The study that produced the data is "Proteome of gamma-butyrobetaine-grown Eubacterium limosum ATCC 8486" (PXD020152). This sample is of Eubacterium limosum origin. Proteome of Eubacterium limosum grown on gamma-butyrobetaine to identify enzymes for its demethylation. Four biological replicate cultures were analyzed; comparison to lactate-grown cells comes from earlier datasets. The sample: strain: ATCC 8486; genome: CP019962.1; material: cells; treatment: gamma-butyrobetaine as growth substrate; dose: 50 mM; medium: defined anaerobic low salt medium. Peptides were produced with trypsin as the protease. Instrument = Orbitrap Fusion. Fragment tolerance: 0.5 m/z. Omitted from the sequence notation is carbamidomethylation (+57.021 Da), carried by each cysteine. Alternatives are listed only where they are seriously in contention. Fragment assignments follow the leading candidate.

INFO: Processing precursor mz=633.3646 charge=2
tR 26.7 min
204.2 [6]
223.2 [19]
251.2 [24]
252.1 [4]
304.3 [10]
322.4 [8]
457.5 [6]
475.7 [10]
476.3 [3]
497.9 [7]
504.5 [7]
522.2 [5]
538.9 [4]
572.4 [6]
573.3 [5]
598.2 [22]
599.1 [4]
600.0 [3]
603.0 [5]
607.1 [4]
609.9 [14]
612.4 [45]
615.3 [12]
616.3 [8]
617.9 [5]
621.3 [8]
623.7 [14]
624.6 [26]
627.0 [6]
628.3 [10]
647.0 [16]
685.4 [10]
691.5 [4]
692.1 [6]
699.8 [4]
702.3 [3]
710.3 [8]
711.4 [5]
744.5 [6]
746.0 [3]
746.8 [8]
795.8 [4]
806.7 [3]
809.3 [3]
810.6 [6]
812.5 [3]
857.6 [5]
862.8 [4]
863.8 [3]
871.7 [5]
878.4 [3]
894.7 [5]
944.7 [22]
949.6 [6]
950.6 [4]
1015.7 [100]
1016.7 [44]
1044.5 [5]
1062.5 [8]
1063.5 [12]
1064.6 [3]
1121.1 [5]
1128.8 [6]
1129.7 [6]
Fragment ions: 204.2 (y2) | 615.3 (y6) | 744.5 (y7) | 857.6 (y8) | 944.7 (y9) | 1015.7 (y10) | 1128.8 (y11) | 251.2 (b2) | 322.4 (b3) | 878.4 (b8) | 949.6 (b9) | 1062.5 (b10) | 304.3 (b3-H2O) | 504.5 (b5-H2O) | 1044.5 (b10-H2O) | 223.2 (a2) | 624.6 (precursor-H2O++) | 950.6 (b9 M+1) | 1016.7 (y10 M+1)
Rank 1: HIASIENIAIGK
Estimated confidence: 99%
Modifications: none
Precursor mass error: +0.6 ppm
Matched intensity: 50%
Precursor neutral mass: 1264.715 Da
Order taken from the database: N7-I8, G11-K12